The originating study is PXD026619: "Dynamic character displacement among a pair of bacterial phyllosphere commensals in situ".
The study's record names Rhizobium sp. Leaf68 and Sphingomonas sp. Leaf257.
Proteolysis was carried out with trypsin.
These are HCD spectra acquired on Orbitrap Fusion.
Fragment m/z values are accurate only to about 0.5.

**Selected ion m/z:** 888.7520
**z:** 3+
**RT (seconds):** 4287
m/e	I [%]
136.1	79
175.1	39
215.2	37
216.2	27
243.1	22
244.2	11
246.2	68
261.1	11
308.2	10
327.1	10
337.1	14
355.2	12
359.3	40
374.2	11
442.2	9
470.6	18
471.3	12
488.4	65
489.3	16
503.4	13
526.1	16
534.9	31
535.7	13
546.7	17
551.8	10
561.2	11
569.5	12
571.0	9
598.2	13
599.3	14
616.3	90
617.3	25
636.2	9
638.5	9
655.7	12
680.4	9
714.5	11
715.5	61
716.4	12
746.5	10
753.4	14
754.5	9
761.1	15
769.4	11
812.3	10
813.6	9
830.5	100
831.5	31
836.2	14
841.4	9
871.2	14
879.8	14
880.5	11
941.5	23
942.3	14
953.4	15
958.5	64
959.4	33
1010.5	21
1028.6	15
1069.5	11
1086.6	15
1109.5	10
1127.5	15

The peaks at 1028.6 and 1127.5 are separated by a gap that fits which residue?
The gap equals 98.9 and corresponds to valine (V), which has a residue mass of 99.1.

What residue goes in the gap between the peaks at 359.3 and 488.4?
That is a gap of 129.1, so it matches glutamate (E) (residue mass 129.0).

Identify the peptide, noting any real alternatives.
EIMELHSMGVGSGYSQQDVQELAR, secure, 99%

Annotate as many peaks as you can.
175.1: y1
246.2: y2
359.3: y3
488.4: y4
715.5: y6
830.5: y7
958.5: y8
1086.6: y9
769.4: y14²⁺
243.1: b2
374.2: b3
503.4: b4
753.4: b6
1028.6: b9
1127.5: b10
636.2: b12²⁺
746.5: b14²⁺
941.5: y8-NH3
1069.5: y9-NH3
953.4: b8-H2O
1010.5: b9-H2O
215.2: a2
616.3: y5 or b5
136.1: imm Y
489.3: y4+i
716.4: y6+i
831.5: y7+i
942.3: y8-NH3+i
959.4: y8+i

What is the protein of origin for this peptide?
DUF1800 domain-containing protein (NS319_04390, A0A147I327, Sphingomonas sanguinis), residues 214 to 237 (other genes whose proteins hold it: 3).

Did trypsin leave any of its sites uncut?
Zero missed sites.